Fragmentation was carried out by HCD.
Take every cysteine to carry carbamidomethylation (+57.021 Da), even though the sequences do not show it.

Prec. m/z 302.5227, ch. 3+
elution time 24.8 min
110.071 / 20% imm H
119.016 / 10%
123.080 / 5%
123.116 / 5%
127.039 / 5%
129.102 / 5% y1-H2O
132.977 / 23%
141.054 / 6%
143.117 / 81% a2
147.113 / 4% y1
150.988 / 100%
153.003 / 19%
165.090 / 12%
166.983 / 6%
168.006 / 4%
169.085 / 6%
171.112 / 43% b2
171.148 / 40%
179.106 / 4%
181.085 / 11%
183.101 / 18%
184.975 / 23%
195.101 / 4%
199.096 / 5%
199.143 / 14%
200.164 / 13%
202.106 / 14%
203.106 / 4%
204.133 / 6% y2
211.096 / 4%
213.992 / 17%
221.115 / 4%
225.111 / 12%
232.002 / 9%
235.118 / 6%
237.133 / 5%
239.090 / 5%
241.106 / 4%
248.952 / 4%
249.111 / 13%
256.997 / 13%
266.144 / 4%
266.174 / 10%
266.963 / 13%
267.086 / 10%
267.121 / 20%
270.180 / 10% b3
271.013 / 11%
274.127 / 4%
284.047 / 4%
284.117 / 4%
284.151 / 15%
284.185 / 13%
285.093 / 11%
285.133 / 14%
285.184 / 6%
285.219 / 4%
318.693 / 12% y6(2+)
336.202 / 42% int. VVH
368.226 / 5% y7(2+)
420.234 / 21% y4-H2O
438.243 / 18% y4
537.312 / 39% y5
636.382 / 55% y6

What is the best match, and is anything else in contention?
VAVVVHPGK
Certainty: 0.99
Other contenders: none

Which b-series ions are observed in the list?
b2 and b3.